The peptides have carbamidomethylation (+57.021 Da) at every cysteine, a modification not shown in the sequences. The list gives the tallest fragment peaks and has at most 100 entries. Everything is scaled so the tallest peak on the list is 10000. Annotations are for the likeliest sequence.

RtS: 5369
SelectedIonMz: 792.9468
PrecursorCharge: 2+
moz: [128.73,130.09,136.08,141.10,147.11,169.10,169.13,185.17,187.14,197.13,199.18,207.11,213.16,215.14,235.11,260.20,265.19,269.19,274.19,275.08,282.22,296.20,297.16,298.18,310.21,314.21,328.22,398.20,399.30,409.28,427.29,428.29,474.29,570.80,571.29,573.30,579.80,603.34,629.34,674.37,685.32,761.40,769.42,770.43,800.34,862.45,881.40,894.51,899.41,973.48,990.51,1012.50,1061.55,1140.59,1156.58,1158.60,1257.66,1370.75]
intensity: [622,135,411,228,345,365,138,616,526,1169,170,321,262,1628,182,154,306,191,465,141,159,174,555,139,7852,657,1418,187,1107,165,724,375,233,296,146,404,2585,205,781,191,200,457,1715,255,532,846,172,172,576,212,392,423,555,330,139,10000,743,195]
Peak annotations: 130.09 = y1-NH3+, 141.10 = PA-CO internal, 147.11 = y1+, 169.10 = PA internal, 185.17 = IV-CO internal, 187.14 = a2+, 197.13 = b2-H2O+, 213.16 = IV internal, 215.14 = b2+, 260.20 = y2+, 296.20 = TIV-H2O internal, 297.16 = PAQ internal, 310.21 = b3-H2O+, 314.21 = TIV internal, 328.22 = b3+, 398.20 = PAQT internal, 399.30 = a4+, 409.28 = b4-H2O+, 427.29 = b4+, 474.29 = y4+, 570.80 = y11-H2O++, 571.29 = y11-NH3++, 579.80 = y11++, 603.34 = y5+, 629.34 = y12++, 674.37 = y6+, 761.40 = y7+, 862.45 = y8+, 973.48 = y9-NH3+, 990.51 = y9+, 1061.55 = y10+, 1140.59 = y11-H2O+, 1158.60 = y11+, 1257.66 = y12+, 1370.75 = y13+
Proposed sequence: LTIVPAQTSAEDVLK (confidence 99%)
Share of listed intensity explained: 82%
Protein match: Carbamoyl phosphate synthase small chain (carA, P0A6F2)
Location: 216-230
Taxon: Escherichia coli

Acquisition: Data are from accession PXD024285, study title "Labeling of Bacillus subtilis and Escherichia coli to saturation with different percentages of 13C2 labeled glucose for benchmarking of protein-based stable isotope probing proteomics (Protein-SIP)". Organisms in this study: Escherichia coli and Bacillus subtilis subsp. subtilis 6051-HGW. Protein digestion was performed with trypsin. Acquisition: HCD on Q Exactive Plus.